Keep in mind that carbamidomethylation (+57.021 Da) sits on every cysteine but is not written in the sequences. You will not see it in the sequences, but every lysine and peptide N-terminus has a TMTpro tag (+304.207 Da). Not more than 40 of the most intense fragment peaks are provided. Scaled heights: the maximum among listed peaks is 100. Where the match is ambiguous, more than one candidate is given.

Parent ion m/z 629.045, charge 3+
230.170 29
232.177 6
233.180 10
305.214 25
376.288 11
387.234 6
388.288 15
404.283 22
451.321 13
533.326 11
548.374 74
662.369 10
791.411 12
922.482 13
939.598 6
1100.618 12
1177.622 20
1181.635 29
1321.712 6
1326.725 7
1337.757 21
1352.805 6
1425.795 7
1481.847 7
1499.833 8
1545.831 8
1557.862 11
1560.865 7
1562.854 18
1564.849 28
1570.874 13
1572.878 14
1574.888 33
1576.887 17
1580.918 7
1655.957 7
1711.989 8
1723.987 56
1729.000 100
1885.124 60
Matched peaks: 451.321 = y(1), 548.374 = y(2), 1352.805 = y(7), 1481.847 = y(8), 404.283 = b(1), 533.326 = b(2), 662.369 = b(3), 791.411 = b(4), 1337.757 = b(7), 376.288 = a(1), 1885.124 = prec, 305.214 = whole tag
Putative IDs: {"VEEEGGKPK": "99%"}
Theoretical neutral mass: 1884.1138 Da | Backbone bonds with an ion: 6 of 8 | Protein match: Myosin light chain kinase 3 (MYLK3, Q32MK0) | Neutral mass: 1884.113 Da

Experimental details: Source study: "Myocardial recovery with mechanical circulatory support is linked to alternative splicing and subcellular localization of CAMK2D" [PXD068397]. This one is from Homo sapiens. The peptides result from digestion with trypsin. Recorded on Q Exactive HF-X. Fragments with a clear isotope pattern were recalculated as singly charged ions.